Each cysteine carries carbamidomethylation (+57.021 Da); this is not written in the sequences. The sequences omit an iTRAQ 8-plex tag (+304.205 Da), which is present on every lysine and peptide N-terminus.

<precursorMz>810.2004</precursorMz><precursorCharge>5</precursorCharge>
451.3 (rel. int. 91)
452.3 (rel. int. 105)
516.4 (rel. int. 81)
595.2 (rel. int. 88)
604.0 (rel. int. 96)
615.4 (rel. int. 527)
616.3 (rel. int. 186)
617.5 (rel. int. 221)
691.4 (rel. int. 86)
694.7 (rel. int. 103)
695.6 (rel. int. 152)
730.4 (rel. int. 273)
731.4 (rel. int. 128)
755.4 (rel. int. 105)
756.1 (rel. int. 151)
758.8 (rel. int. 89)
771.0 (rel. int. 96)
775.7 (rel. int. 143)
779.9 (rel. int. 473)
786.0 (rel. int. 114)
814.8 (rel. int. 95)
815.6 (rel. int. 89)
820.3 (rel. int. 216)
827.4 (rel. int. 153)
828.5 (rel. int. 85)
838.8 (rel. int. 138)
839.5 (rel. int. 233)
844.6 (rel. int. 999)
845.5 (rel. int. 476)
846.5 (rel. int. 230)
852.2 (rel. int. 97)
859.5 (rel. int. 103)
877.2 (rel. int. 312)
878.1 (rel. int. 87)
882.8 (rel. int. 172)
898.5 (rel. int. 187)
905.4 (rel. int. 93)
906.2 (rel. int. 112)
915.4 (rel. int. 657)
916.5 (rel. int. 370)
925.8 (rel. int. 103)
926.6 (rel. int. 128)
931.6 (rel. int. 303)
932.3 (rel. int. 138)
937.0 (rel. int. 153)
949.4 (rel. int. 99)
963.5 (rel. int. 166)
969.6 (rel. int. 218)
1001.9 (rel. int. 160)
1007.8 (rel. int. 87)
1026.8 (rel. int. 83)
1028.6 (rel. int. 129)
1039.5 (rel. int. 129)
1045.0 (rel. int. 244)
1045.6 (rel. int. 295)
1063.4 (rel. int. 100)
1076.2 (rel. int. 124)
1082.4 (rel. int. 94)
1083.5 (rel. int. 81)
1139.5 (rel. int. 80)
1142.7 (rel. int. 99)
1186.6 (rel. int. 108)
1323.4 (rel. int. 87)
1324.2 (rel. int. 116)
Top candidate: FFKSDFEENGSM(+15.99)DNVCLFLNLANDPTIER
Certainty: confident
Also possible: nothing close
Chemical formula: C164[13C]14H272N44[15N]2O57S2
Monoisotopic mass: 4045.9651 Da
Mass error: +0.1 ppm
Bonds covered: 14 of 28
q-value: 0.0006
Residues whose order the peaks leave open: F2-K3, S4-D5, F6-E7, E8-N9, G10-S11, M12-V15, C16-L17, F18-L19, P25-R29
Marked peaks: 844.6 [y7]; 915.4 [y8]; 615.4 [y5]; 845.5 [y7 13C]; 916.5 [y8 13C]; 877.2 [b9^2]; 730.4 [y6]; 617.5 [b5^2]; 616.3 [y5 13C]; 827.4 [y7-NH3]; 838.8 [y14^2]; 1028.6 [y9]; 731.4 [y6 13C]; 1076.2 [y18^2]; 1186.6 [b15^2]; 452.3 [b1]; 755.4 [b7^2]; 1142.7 [y10]; 1323.4 [b17^2]; 828.5 [y7-NH3 13C]; 516.4 [b3^2]

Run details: organism=Rattus rattus. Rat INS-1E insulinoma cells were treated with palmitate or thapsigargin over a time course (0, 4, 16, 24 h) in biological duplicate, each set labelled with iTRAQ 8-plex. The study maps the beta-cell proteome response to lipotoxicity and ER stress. The sample: material: INS-1E insulinoma cells; strain: INS-1E. Proteins were subjected to digestion with trypsin. Spectra were acquired by CID fragmentation; the instrument was LTQ Orbitrap Velos. Fragment m/z values are accurate only to about 0.5.